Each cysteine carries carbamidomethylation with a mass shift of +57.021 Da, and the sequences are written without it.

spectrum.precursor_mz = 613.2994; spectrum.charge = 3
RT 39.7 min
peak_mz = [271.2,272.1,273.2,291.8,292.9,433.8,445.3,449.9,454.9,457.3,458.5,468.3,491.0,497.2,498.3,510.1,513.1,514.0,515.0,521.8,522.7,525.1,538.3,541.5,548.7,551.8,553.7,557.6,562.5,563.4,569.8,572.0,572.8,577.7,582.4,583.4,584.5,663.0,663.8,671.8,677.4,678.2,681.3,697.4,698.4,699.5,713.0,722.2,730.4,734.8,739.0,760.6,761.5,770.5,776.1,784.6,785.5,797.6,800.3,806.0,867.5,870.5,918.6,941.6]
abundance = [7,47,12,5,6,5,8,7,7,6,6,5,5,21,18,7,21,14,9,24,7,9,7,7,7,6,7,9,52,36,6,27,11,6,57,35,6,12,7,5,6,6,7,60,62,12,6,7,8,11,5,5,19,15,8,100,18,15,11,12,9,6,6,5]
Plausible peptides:
#1 RNPEPW[Dioxidation]ETVDPNVPR: 85%
PTMs: dioxidation on W6; Mass error: +0.5 ppm; Share of listed intensity explained: 40%; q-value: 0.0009
Peak identities: 272.1 = y2 | 582.4 = y5 | 697.4 = y6 | 784.6 = y13²⁺ | 271.2 = b2 | 497.2 = b4 | 941.6 = b7 | 521.8 = b8²⁺ | 677.4 = b11²⁺ | 734.8 = b12²⁺ | 562.5 = b9-H2O²⁺

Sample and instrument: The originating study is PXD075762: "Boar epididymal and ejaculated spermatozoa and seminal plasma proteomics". Sample origin: Sus scrofa domesticus. SDS protein extraction, SDS-PAGE (4-20%) cut into 20 bands, in-gel digestion, C18 zip-tip cleanup; nanoLC (PepMap C18 50 cm, 90 min gradient) on LTQ Orbitrap Velos, positive DDA top-20 CID. Recorded for this sample: strain: Pietrain; material: ejaculated spermatozoa; health: mature fertile; fraction: gel band 19; extract: SDS extraction, SDS-PAGE in-gel tryptic digest. Proteins were digested with trypsin. Instrument and fragmentation method: LTQ Orbitrap Velos, CID. Fragment tolerance: 0.5 m/z.